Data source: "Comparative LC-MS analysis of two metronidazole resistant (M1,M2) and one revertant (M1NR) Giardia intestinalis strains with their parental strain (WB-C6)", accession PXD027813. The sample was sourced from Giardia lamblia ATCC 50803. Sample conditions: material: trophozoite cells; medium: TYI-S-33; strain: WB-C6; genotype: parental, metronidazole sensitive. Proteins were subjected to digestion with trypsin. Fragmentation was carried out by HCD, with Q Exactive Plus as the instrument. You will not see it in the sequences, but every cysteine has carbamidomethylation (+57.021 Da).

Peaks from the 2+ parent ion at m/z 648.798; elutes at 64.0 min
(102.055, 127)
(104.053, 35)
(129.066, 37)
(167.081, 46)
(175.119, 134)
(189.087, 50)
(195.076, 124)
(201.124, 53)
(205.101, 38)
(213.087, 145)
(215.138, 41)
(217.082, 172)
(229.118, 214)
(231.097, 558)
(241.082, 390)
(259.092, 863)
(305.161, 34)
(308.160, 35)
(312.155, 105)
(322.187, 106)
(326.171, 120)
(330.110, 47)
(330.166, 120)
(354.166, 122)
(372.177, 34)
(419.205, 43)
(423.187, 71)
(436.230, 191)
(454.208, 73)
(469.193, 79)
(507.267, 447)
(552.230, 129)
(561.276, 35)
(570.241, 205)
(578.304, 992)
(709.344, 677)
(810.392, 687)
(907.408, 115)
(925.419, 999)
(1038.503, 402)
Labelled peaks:
175.119 → y1 +R
322.187 → y2 +F
436.230 → y3 +N
507.267 → y4 +A
578.304 → y5 +A
709.344 → y6 +M
810.392 → y7 +T
925.419 → y8 +D
1038.503 → y9 +I
259.092 → b2 +EE
372.177 → b3 +I
305.161 → y2-NH3
419.205 → y3-NH3
561.276 → y5-NH3
907.408 → y8-H2O
454.208 → y8-H2O++
241.082 → b2-H2O
354.166 → b3-H2O
469.193 → b4-H2O
570.241 → b5-H2O
102.055 → a1
231.097 → a2
189.087 → internal DT-CO
201.124 → internal ID-CO
217.082 → internal DT
229.118 → internal ID
312.155 → internal IDT-H2O
330.166 → internal IDT
104.053 → immonium M
Best candidate: EEIDTMAANFR [99%]
Calculated monoisotopic mass: 1295.5816 Da
Share of listed intensity explained: 91%
Backbone bonds with an ion: 9 of 10
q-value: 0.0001
Observed mass: 1295.581 Da